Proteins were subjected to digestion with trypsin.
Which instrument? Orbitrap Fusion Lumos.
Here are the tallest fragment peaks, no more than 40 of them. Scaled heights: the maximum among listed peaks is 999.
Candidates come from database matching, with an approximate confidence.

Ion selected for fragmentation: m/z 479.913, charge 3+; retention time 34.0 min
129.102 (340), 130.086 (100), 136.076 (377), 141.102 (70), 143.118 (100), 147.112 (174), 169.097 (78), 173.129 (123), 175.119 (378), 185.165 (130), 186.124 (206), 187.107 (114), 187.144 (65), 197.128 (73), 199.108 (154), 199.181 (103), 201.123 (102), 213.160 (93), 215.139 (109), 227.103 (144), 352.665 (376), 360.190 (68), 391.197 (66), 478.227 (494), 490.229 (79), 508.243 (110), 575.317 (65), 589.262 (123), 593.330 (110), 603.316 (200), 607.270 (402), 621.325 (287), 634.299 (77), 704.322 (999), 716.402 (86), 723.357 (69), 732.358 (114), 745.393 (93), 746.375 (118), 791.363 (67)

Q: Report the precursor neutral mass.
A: 1436.717 Da, where the mass equals 3 times (m/z − 1.00728).

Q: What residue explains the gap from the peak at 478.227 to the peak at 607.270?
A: Measured gap 129.043 versus residue mass 129.043: a match to glutamate (E).

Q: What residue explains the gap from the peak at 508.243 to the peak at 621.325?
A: A difference of 113.082 is observed; it matches leucine or isoleucine (L/I), residue mass 113.084.

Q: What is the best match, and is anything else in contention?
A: DKYTILPESTDR
Match confidence: very strong

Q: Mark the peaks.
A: 175.119 y_1 | 391.197 y_3 | 478.227 y_4 | 607.270 y_5 | 704.322 y_6 | 352.665 y_6++ | 508.243 b_4 | 621.325 b_5 | 589.262 y_5-H2O | 227.103 b_2-NH3 | 490.229 b_4-H2O | 603.316 b_5-H2O | 716.402 b_6-H2O | 593.330 a_5 | 187.144 TI-CO internal | 197.128 TI-H2O internal | 215.139 TI internal | 136.076 immonium Y

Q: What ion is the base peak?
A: mz=704.322; ion=y_6; description=the last 6 residues (PESTDR), charge 1+

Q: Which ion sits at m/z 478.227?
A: It is y_4 at m/z 478.227: the last 4 residues (STDR), charge 1+.

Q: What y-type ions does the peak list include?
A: y1, y3, y4, y5 and y6.

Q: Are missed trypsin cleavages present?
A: Yes; the enzyme missed 1, after K2.